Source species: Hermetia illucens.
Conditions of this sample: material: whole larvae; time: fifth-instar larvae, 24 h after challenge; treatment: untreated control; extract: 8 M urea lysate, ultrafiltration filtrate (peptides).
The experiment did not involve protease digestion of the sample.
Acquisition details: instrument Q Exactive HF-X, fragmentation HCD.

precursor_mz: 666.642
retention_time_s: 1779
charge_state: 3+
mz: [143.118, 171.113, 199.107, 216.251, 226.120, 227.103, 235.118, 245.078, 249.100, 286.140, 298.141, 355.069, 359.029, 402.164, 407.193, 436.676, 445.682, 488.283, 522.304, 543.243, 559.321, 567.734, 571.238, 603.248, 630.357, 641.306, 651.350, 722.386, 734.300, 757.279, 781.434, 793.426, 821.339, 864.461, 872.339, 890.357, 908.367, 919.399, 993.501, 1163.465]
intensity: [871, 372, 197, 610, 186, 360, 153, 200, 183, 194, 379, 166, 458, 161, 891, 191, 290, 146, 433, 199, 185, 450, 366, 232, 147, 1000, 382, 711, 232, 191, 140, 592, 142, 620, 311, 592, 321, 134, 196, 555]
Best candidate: (-17.03)-QHGQHYSSPEAAAEIRSF
P(correct): 99%
Competing matches: -
Modifications: cyclisation to pyroglutamate on the N-terminus
Molecular formula: C87H124N26O29
Monoisotopic mass: 1996.9028 Da
Share of listed intensity explained: 50%
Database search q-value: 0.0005
Observed mass: 1996.904 Da
Stretches of unproven order: Q1-H2, G3-H5, I15-F18
Ions assigned: 522.304 y_4 | 651.350 y_5 | 722.386 y_6 | 793.426 y_7 | 864.461 y_8 | 993.501 y_9 | 249.100 b_2 | 571.238 b_5 | 734.300 b_6 | 821.339 b_7 | 908.367 b_8 | 567.734 b_10²⁺ | 603.248 b_11²⁺ | 402.164 b_7-H2O²⁺ | 890.357 b_8-H2O | 445.682 b_8-H2O²⁺ | 543.243 a_5 | 199.107 internal PE-CO | 227.103 internal PE | 298.141 internal PEA